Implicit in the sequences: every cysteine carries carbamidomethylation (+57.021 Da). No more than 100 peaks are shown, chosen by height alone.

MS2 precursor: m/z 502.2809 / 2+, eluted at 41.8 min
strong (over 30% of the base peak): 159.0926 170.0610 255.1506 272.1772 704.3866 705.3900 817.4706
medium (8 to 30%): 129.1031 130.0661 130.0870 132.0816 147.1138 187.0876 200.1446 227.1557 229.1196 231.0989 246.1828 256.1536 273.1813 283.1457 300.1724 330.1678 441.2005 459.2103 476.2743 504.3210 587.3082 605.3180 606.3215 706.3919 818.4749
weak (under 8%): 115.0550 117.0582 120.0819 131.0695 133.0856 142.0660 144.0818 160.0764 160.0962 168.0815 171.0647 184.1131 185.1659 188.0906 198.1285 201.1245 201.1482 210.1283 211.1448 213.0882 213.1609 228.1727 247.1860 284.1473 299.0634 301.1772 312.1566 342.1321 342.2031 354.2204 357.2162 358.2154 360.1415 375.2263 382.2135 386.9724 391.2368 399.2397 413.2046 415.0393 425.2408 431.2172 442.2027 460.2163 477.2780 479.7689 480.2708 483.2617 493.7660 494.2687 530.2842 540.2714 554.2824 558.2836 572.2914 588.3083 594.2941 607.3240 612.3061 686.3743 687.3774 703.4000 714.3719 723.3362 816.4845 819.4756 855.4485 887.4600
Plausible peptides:
#1 WLVETQ(deam)VK (secure, 99%)
Modified residues: deamidation on Q6
Molecular formula: C47H74N10O14
Calculated monoisotopic mass: 1002.5386 Da
Precursor error: +8.6 ppm
Protein match: Protein PIMREG (PIMREG, Q9BSJ6)
Marked peaks:
147.1138 → y1
246.1828 → y2
375.2263 → y3
476.2743 → y4
605.3180 → y5
704.3866 → y6
817.4706 → y7
300.1724 → b2
399.2397 → b3
129.1031 → y1-H2O
130.0870 → y1-NH3
228.1727 → y2-H2O
357.2162 → y3-H2O
587.3082 → y5-H2O
686.3743 → y6-H2O
272.1772 → a2
493.7660 → prec-NH3 2+
185.1659 → internal LV-CO
201.1245 → internal VE-CO
213.0882 → internal ET-H2O
213.1609 → internal LV
229.1196 → internal VE
231.0989 → internal ET
312.1566 → internal VET-H2O
330.1678 → internal VET
342.1321 → internal ETQ(deam)-H2O
342.2031 → internal LVE
360.1415 → internal ETQ(deam)
459.2103 → internal VETQ(deam)
159.0926 → imm W
160.0962 → imm W isotope
247.1860 → y2 isotope
273.1813 → a2 isotope
301.1772 → b2 isotope
460.2163 → internal VETQ(deam) isotope
477.2780 → y4 isotope
494.2687 → prec-NH3 2+ isotope
588.3083 → y5-H2O isotope
606.3215 → y5 isotope
607.3240 → y5 2nd isotope
687.3774 → y6-H2O isotope
705.3900 → y6 isotope
706.3919 → y6 2nd isotope
818.4749 → y7 isotope
819.4756 → y7 2nd isotope

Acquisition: The sample was obtained from Homo sapiens. Protease: trypsin. Ion dissociation was performed by HCD.